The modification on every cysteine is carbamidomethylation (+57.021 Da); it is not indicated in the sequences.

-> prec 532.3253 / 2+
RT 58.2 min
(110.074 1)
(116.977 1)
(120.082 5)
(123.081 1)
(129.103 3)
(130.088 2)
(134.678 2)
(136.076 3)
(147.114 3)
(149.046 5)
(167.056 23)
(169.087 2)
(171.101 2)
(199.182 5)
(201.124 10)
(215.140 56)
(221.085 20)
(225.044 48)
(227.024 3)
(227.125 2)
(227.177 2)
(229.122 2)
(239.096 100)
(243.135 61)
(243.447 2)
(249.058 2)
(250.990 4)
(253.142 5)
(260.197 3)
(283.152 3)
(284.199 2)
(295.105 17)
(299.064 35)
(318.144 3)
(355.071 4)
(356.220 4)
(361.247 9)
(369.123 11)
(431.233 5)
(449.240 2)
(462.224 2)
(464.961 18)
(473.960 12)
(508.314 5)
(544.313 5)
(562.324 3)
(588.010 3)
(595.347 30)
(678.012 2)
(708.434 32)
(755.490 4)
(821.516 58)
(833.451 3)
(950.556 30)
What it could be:
#1 IEILSFTIK (99%)
Mods: none; Formula: C51H86N10O14; Calculated monoisotopic mass: 1062.6325 Da; Precursor error: +3.3 ppm; Share of listed intensity explained: 47%; From protein: Flotillin-2 (FLOT2, Q14254); Location: 147-155; Organism: Homo sapiens; Residues whose order the peaks leave open: none
Peak annotations: 147.114 = y1; 260.197 = y2; 361.247 = y3; 508.314 = y4; 595.347 = y5; 708.434 = y6; 821.516 = y7; 950.556 = y8; 243.135 = b2; 356.220 = b3; 129.103 = y1-H2O; 130.088 = y1-NH3; 215.140 = a2; 199.182 = IL-CO internal; 201.124 = LS internal; 227.177 = IL internal; 449.240 = LSFT internal; 120.082 = immonium F

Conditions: The sample comes from Homo sapiens. Precursors were fragmented using HCD.